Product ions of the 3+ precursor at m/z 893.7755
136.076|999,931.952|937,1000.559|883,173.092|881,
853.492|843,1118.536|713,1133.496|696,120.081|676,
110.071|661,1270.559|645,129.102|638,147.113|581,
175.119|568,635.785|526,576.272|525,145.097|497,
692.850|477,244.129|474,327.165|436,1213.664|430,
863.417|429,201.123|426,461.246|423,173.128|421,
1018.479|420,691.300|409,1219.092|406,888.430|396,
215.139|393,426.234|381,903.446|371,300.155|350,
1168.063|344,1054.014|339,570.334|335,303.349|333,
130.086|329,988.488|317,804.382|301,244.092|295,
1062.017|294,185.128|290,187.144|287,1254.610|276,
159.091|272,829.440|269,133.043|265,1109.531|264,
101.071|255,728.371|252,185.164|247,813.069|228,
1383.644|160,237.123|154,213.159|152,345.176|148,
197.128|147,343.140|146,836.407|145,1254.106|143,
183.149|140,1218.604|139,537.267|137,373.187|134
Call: TAATVEMIHAASLLHDDVIDDANTR (almost certain)
Mass error: +2.9 ppm; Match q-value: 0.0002; Observed mass: 2678.305 Da; Order taken from the database: T1-A2, A10-L13, A22-T24
Peaks accounted for: 175.12 -> y1, 461.25 -> y4, 576.27 -> y5, 691.30 -> y6, 804.38 -> y7, 903.45 -> y8, 1018.48 -> y9, 1133.50 -> y10, 1270.56 -> y11, 635.79 -> y11²⁺, 1383.64 -> y12, 863.42 -> y16²⁺, 931.95 -> y17²⁺, 988.49 -> y18²⁺, 1054.01 -> y19²⁺, 1118.54 -> y20²⁺, 1168.06 -> y21²⁺, 1218.60 -> y22²⁺, 1254.11 -> y23²⁺, 836.41 -> y23³⁺, 173.09 -> b2, 244.13 -> b3, 345.18 -> b4, 373.19 -> y3-NH3, 1109.53 -> y20-H2O²⁺, 327.17 -> b4-H2O, 426.23 -> b5-H2O, 145.10 -> a2, 173.13 -> int(TV-CO), 201.12 -> int(TV), 110.07 -> imm(H), 1254.61 -> y23²⁺ iso1
Probably co-isolated: VIC[+57.0215]SINVFPSVPQAVR/2 at m/z 893.49, with 213.16 -> b2, 570.33 -> y5, 853.49 -> y8, 1000.56 -> y9, 1213.66 -> y11

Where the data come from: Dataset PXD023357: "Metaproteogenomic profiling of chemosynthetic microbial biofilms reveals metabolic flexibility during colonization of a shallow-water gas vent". Sample details: organism: microbial mat metagenome (Epsilon- and Gammaproteobacteria); material: filamentous microbial biofilm; setting: shallow-water marine gas vent, about 3 m depth; extract: total protein, Laemmli buffer and urea, in-gel trypsin digest; method: label-free nanoLC-MS/MS, C18, Q Exactive HF, data-dependent acquisition. The enzyme used for digestion was trypsin.